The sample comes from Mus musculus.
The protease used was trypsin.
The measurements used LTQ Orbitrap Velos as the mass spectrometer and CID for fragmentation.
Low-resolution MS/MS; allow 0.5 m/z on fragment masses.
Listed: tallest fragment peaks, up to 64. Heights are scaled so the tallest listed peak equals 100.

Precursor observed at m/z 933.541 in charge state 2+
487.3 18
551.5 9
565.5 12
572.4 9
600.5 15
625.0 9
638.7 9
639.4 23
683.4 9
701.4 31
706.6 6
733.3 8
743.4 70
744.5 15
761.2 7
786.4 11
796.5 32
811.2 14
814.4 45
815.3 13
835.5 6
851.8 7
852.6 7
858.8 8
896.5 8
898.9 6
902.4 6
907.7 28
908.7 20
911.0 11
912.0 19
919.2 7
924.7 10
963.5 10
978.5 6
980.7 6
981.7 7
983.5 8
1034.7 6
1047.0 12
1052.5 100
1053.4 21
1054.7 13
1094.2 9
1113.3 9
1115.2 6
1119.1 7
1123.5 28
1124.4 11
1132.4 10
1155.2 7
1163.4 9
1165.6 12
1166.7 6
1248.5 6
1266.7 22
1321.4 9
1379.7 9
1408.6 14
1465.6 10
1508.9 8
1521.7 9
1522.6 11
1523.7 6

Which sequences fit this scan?
[+229.1629]-QEITLPPDGLWVLR
Estimated probability: 0.99

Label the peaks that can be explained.
743.4 is y6, 1052.5 is y9, 1165.6 is y10, 1266.7 is y11, 1379.7 is y12, 1508.9 is y13, 487.3 is b2, 600.5 is b3, 701.4 is b4, 814.4 is b5, 1123.5 is b8, 1034.7 is y9-H2O, 683.4 is b4-H2O, 796.5 is b5-H2O, 572.4 is a3, 786.4 is a5, 924.7 is prec-H2O 2+, 744.5 is y6 isotope, 815.3 is b5 isotope, 1053.4 is y9 isotope, 1124.4 is b8 isotope, 1166.7 is y10 isotope

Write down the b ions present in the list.
b2, b3, b4, b5 and b8.

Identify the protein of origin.
Nonsense-mediated mRNA decay factor SMG8 (Smg8, Q8VE18), residues 942 to 955.

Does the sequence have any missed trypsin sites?
No missed sites.